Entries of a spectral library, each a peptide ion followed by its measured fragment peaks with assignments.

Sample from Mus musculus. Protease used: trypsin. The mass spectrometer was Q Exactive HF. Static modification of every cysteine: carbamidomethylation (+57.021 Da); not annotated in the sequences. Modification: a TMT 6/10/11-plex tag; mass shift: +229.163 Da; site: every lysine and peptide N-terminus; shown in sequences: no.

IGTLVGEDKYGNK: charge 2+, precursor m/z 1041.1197
'110.072','1775'
'155.126','285'
'156.123','282'
'159.133','325'
'173.150','583'
'175.119','367'
'175.156','344'
'176.160','463'
'186.153','515'
'188.160','771'
'229.166','231'
'230.170','10000' (whole tag)
'273.213','389'
'301.208','264'
'308.198','229'
'313.245','285'
'315.260','1411' (a1)
'343.254','1172' (b1)
'376.276','1489' (y1)
'400.277','806' (b2)
'417.261','268'
'445.258','338'
'445.298','1185'
'457.298','425'
'473.328','739' (a3)
'483.314','276' (b3-H2O)
'490.319','340' (y2)
'501.324','1949' (b3)
'534.335','528'
'547.341','901' (y3)
'570.381','231'
'586.414','711' (a4)
'588.318','268'
'596.399','273' (b4-H2O)
'614.409','1503' (b4)
'625.317','450'
'655.854','330'
'669.852','462'
'685.480','308' (a5)
'687.426','223'
'710.406','728' (y4)
'713.477','839' (b5)
'726.394','401'
'769.911','336'
'770.501','234' (b6)
'815.491','258'
'834.431','598'
'888.963','394'
'899.543','265' (b7)
'902.962','212'
'910.540','314'
'912.550','231'
'913.555','268'
'937.471','608'
'1014.569','920' (b8)
'1032.612','306' (p-NH3(2+))
'1067.663','1365' (y5)
'1182.692','366' (y6)
'1368.752','689' (y8)
'1467.828','258' (y9)
'1468.828','274' (y9+i)
'1738.984','298' (y12)
'1924.105','517'
'1927.111','543'
Certainty: very strong, 99%

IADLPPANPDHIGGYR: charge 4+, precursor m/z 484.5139
'102.056','266'
'110.072','2617' (imm(H))
'112.087','271' (imm(R-NH3))
'114.055','569'
'120.081','945'
'136.076','848' (imm(Y))
'141.102','1228' (internal-PA-CO)
'158.092','681' (y1-NH3)
'169.097','1653' (internal-PA)
'175.119','2483' (y1)
'184.097','288'
'195.077','271'
'204.135','354'
'207.113','330'
'214.263','273'
'223.156','352'
'229.082','334'
'230.077','587'
'230.170','2539' (whole tag)
'251.037','299'
'269.048','301'
'283.140','826' (internal-PAN)
'293.077','313'
'295.028','507'
'315.259','795' (a1)
'322.188','252'
'343.125','255'
'343.254','1174' (b1)
'349.074','410'
'350.146','443' (internal-PDH)
'351.688','375' (y6(2+))
'359.213','353'
'368.230','445'
'376.275','829'
'380.193','256' (internal-PPAN)
'385.051','683'
'385.256','370'
'403.162','355'
'409.220','956'
'414.292','1107' (b2)
'435.200','261' (y4-NH3)
'449.091','265'
'452.226','1741' (y4)
'457.334','612'
'457.729','529' (y8(2+))
'467.299','302'
'472.298','927'
'528.314','499'
'529.319','10000' (b3)
'556.289','1005'
'565.309','1292' (y5)
'574.349','262'
'592.272','309' (internal-PPANPD)
'614.409','383' (a4)
'627.326','456'
'642.404','1733' (b4)
'644.383','383'
'645.386','394'
'702.369','2443' (y6)
'741.368','252'
'817.397','348' (y7)
'839.372','571'
'914.449','1532' (y8)
'1028.493','278' (y9)
Certainty: very strong, 99%

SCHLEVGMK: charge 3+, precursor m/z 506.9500
'101.071','276'
'102.056','541' (imm(E))
'110.072','6777' (imm(H))
'112.088','237'
'120.081','253'
'136.076','229'
'159.092','841'
'173.150','294'
'175.119','700'
'176.160','329'
'183.113','338'
'188.160','338'
'193.097','233'
'201.124','347'
'214.822','219'
'215.139','446' (internal-LE-CO)
'230.171','4280' (whole tag)
'243.135','422' (internal-LE)
'248.147','474'
'273.213','336'
'289.207','224' (a1)
'293.151','416'
'293.652','10000'
'301.208','255'
'307.650','3735' (b3(2+))
'317.202','1074' (b1)
'334.229','428'
'345.197','441'
'350.195','728'
'359.213','295'
'364.192','635' (b4(2+))
'376.161','380'
'376.276','3772' (y1)
'386.224','567'
'393.189','546'
'422.723','563'
'428.714','595' (b5(2+))
'449.239','1692' (a2)
'459.221','356' (b2-H2O)
'463.308','625'
'464.271','398'
'475.270','220'
'476.231','144'
'477.234','4695' (b2)
'486.271','492'
'513.334','286'
'517.283','259'
'520.782','293'
'523.284','303'
'531.277','534'
'564.339','3540' (y3)
'586.298','2522' (a3)
'614.293','4702' (b3)
'630.345','257'
'644.383','146'
'663.407','1670' (y4)
'692.381','304'
'719.342','725'
'727.381','198' (b4)
'774.442','482' (y5-H2O)
'792.453','828' (y5)
'856.420','207' (b5)
'856.512','217'
'989.469','238'
Certainty: strong, 90%

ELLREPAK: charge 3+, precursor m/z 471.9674
'102.056','1815' (imm(E))
'110.072','2752'
'112.087','1736' (imm(R-NH3))
'115.087','1428'
'120.081','433'
'141.102','445'
'173.149','474'
'175.119','703'
'176.160','555'
'186.153','696'
'187.107','430'
'188.159','993'
'230.170','10000' (whole tag)
'241.130','706'
'248.180','531'
'253.166','775'
'269.125','696'
'272.687','1065' (y3(2+))
'315.260','1019'
'331.218','1513' (a1)
'343.254','1987'
'357.246','845'
'359.213','5379' (b1)
'371.245','3081' (b4(2+))
'375.271','430'
'376.276','7093' (y1)
'380.249','430'
'387.238','434'
'401.763','1020'
'415.761','762'
'421.769','2964'
'430.286','532' (y2-NH3)
'435.767','844' (b5(2+))
'444.302','2639' (a2)
'447.313','4161' (y2)
'528.346','1137' (y7(2+))
'528.814','2349'
'544.366','6824' (y3)
'557.388','563' (a3)
'585.382','2960' (b3)
'586.376','581'
'592.865','996'
'602.408','1627'
'619.870','472'
'620.371','977'
'628.383','2275'
'628.883','4654'
'630.387','3113'
'655.401','1204' (y4-H2O)
'673.408','1116' (y4)
'685.402','456'
'696.462','787'
'699.459','418'
'724.456','2891' (b4-NH3)
'812.485','554' (y5-NH3)
'825.508','595'
'853.499','1497' (b5-NH3)
'899.499','474'
'1082.603','509'
'1097.633','1567'
'1099.633','1903'
'1103.652','1386'
'1105.651','1316'
'1106.641','424'
Certainty: very strong, 99%

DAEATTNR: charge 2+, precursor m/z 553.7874
'101.071','571'
'102.055','2003' (imm(E))
'110.072','2893'
'112.087','1805' (imm(R-NH3))
'113.071','585'
'115.087','829'
'116.071','1949'
'143.082','727'
'158.093','3187' (y1-NH3)
'171.076','2084'
'173.150','563'
'175.119','10000' (y1)
'176.160','597'
'185.093','724'
'186.153','473'
'187.072','723'
'195.076','540'
'197.103','427'
'201.087','604' (internal-AE)
'212.103','451'
'226.120','502'
'230.171','6660' (whole tag)
'231.098','511'
'240.098','527'
'241.082','919'
'247.197','460'
'248.181','1466'
'255.109','484'
'259.093','484'
'272.137','1408' (y2-NH3)
'273.212','1836'
'287.191','507'
'345.198','2945' (b1)
'356.156','426'
'359.204','1682'
'373.182','569' (y3-NH3)
'376.276','2298'
'388.239','1640' (a2)
'416.235','3700' (b2)
'447.313','473'
'463.308','1789'
'464.247','596'
'487.308','4199'
'489.314','2176'
'517.284','521' (a3)
'545.277','4677' (b3)
'562.294','2093' (y5)
'586.302','516'
'592.351','521'
'616.315','5053' (b4)
'645.342','806'
'655.327','550'
'673.332','867' (y6-H2O)
'699.354','1355' (b5-H2O)
'717.359','890' (b5)
'747.330','871'
'762.372','3681' (y7)
'800.402','544' (b6-H2O)
'923.240','455'
'931.412','480'
'948.434','864'
'949.440','2357'
'951.446','2020'
'952.443','2275'
Certainty: very strong, 99%

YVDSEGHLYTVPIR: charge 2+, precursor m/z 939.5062
'110.072','4583' (imm(H))
'116.071','412'
'120.081','314'
'136.076','571' (imm(Y))
'158.093','591' (y1-NH3)
'167.093','624' (internal-GH-CO)
'173.150','520'
'175.119','3279' (y1)
'175.156','365'
'176.160','643'
'183.149','1262' (internal-PI-CO)
'186.153','697'
'188.160','920'
'195.088','475' (internal-GH)
'211.144','706' (internal-PI)
'230.170','10000' (whole tag)
'251.150','370' (internal-HL)
'271.177','430' (y2-NH3)
'302.561','322'
'308.173','489' (internal-GHL)
'365.239','2297' (a1)
'368.230','1697' (y3-NH3)
'376.276','1194'
'385.256','2123' (y3)
'393.234','3479' (b1)
'411.163','484' (internal-SEGH)
'447.315','432'
'464.308','628' (a2)
'484.325','685' (y4)
'492.303','900' (b2)
'495.249','2091'
'509.246','2900' (b7(2+))
'524.249','475'
'526.188','324'
'565.788','603' (b8(2+))
'566.290','640' (b8(2+)+i)
'585.373','573' (y5)
'607.330','3347' (b3)
'625.258','377'
'639.272','442'
'688.840','511' (b10-H2O(2+))
'689.341','1079'
'694.364','483' (b4)
'725.379','483'
'748.437','714' (y6)
'795.411','443' (a5)
'823.405','1226' (b5)
'861.520','650' (y7)
'880.426','3364' (b6)
'984.446','344'
'989.491','971' (a7)
'999.588','322'
'1017.487','1294' (b7)
'1055.603','1187' (y9)
'1130.569','396' (b8)
'1131.574','404' (b8+i)
'1271.677','1984' (y11)
'1386.707','478' (y12)
'1387.700','652' (y12+i)
'1485.761','430' (y13)
'1486.774','591' (y13+i)
'1649.845','323'
'1720.881','858'
'1723.887','1019'
Certainty: very strong, 99%